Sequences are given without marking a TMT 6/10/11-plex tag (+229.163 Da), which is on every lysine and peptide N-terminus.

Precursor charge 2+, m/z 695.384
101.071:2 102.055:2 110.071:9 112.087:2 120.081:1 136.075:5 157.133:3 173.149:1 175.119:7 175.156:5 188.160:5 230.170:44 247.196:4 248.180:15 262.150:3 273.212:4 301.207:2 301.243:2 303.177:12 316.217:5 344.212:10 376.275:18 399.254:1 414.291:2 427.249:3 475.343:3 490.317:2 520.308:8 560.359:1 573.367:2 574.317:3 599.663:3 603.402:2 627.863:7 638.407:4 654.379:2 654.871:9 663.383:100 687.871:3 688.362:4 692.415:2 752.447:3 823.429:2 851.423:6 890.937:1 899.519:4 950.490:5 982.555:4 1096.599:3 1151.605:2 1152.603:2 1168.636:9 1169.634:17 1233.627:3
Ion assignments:
* 120.081 = immonium F
* 136.075 = immonium Y
* 230.170 = whole tag
* 316.217 = a1
* 344.212 = b1
* 376.275 = y1
* 427.249 = b2-CH4SO
* 475.343 = y2
* 574.317 = b3-CH4SO
* 638.407 = y3
* 663.383 = p-CH4SO²⁺
* 688.362 = b4-CH4SO
* 752.447 = y4
* 851.423 = b5-CH4SO
* 899.519 = y5
* 950.490 = b6-CH4SO
* 982.555 = y6-CH4SO
Rank 1: NM[Oxidation]FNYVK, probability 90%
Mods: oxidation on M2
Elemental formula: C58[13C]8H102N12[15N]2O16S
Intensity explained: 58%
Backbone bonds with an ion: 6 of 6
Protein match: Uncharacterized protein (PF3D7_1426800, Q8ILJ6)
Location: 1579-1585
Organism: Plasmodium falciparum
Residues the ladder does not order: none

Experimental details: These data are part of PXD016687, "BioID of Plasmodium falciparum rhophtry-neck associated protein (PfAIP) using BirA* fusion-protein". Species sampled: Plasmodium falciparum. Sample details: material: schizont-infected erythrocytes; genotype: PfAIP-2xFKBP-GFP with mCherry-FRB-BirA* ligase; extract: streptavidin enrichment of biotinylated proteins; method: TMT labelling, nanoLC-MS/MS Q Exactive Plus, positive DDA; mixed samples: rapalog-treated and untreated. Protease for the digest: trypsin.